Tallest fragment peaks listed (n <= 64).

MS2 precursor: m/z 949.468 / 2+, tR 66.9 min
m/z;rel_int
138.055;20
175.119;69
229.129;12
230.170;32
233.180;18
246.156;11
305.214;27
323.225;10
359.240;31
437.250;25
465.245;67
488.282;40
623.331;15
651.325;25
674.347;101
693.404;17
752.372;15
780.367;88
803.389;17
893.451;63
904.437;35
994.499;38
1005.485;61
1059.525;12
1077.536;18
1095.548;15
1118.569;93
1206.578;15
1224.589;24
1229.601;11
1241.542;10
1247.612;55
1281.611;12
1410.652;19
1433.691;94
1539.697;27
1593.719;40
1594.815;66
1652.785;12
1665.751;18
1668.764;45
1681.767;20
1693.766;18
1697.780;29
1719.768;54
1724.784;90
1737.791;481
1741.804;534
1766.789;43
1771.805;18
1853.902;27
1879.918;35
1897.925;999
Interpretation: [TMTpro]-C[Carbamidomethyl]WELTTEGEEIAR
Certainty: very strong, 99%
Alternative assignments: none in contention
Modifications: a TMTpro tag on the N-terminus and carbamidomethylation on C1
Bonds covered: 12 of 12
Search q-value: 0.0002
Measured neutral mass: 1896.921 Da
Interpreted peaks:
- y1, 175.119
- y2-NH3, 229.129
- y2, 246.156
- intact tag, 305.214
- y3, 359.240
- a1, 437.250
- b1, 465.245
- y4, 488.282
- a2, 623.331
- b2, 651.325
- y6, 674.347
- a3, 752.372
- b3, 780.367
- y7, 803.389
- b4, 893.451
- y8, 904.437
- b5, 994.499
- y9, 1005.485
- b6-H2O, 1077.536
- b6, 1095.548
- y10, 1118.569
- b7-H2O, 1206.578
- b7, 1224.589
- y11-H2O, 1229.601
- y11, 1247.612
- b8, 1281.611
- b9, 1410.652
- y12, 1433.691
- b10, 1539.697
- b11, 1652.785
- precursor, 1897.925

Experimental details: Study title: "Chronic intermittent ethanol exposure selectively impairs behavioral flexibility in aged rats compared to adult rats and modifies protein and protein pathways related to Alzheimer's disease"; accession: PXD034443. The sample was prepared from Rattus norvegicus. Conditions of this sample: material: hippocampus; time: young adult (8 weeks old at start); tmt mix: ethanol gavage and water gavage rats; fraction: 14. The proteins underwent trypsin digestion. Acquired on Q Exactive HF.